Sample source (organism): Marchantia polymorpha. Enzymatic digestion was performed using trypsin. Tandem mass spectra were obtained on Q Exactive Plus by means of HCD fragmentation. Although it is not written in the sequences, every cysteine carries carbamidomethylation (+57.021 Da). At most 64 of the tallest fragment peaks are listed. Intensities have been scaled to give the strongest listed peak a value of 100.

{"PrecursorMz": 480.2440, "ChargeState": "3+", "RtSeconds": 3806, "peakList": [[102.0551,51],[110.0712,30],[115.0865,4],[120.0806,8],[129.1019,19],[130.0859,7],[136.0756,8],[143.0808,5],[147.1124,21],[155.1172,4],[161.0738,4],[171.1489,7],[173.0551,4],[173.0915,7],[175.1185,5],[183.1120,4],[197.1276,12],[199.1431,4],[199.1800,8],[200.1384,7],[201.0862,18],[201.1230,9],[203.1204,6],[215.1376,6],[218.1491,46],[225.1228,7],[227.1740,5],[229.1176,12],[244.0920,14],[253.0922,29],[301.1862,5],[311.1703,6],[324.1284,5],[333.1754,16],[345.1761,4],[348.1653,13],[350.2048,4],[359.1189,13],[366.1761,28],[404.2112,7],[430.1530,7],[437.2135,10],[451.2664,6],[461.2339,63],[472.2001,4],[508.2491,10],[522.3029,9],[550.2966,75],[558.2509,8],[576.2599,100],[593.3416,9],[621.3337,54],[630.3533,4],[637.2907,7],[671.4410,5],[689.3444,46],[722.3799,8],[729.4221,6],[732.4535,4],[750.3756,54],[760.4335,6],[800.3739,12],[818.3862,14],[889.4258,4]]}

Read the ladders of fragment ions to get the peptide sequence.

Precursor (3+) at m/z 480.2440: neutral mass 1437.710 Da.

Reading from the C-terminal end, the y series starts at water plus a proton (19.018):
y1 147.1124: +128.0946 = K
y2 218.1491: +71.0367 = A
y3 333.1754: +115.0263 = D
y4 404.2112: +71.0358 = A
y5 461.2339: +57.0227 = G
y6 576.2599: +115.0260 = D
y7 689.3444: +113.0845 = L/I
y8 818.3862: +129.0418 = E
y9 889.4258: +71.0396 = A
Mass difference, last y ion to MH+: 549.29 = an unassigned stretch

The b series goes from the N-terminus, and its starting value is a proton (1.007):
b2 253.0922: +252.0849 = a gap that could be D + H
b3 366.1761: +113.0839 = L/I
b5 550.2966: +184.1205 = a gap that could be A + L/I
b6 621.3337: +71.0371 = A
b7 750.3756: +129.0419 = E

Partial sequence: <gap 252.0849>L<gap 184.1205>AELDGADAK. I and L are not distinguished.

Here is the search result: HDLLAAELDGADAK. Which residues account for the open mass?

Gap 252.0849 -> HD (252.086)
Gap 184.1205 -> LA (184.121)
Its calculated mass is 1437.710 Da, and the precursor gives 1437.710.

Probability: 99%
What each peak is: 147.1124 [y1], 218.1491 [y2], 333.1754 [y3], 404.2112 [y4], 461.2339 [y5], 576.2599 [y6], 689.3444 [y7], 345.1761 [y7^2], 818.3862 [y8], 889.4258 [y9], 253.0922 [b2], 366.1761 [b3], 550.2966 [b5], 621.3337 [b6], 311.1703 [b6^2], 750.3756 [b7], 129.1019 [y1-H2O], 130.0859 [y1-NH3], 200.1384 [y2-H2O], 201.1230 [y2-NH3], 558.2509 [y6-H2O], 800.3739 [y8-H2O], 348.1653 [b3-H2O], 522.3029 [a5], 593.3416 [a6], 722.3799 [a7], 115.0865 [int. AA-CO], 143.0808 [int. AA], 173.0551 [int. DG], 173.0915 [int. AE-CO], 199.1800 [int. LL-CO], 201.0862 [int. AE], 227.1740 [int. LL], 229.1176 [int. DL], 244.0920 [int. DGA], 359.1189 [int. DGAD], 102.0551 [imm(E)], 110.0712 [imm(H)]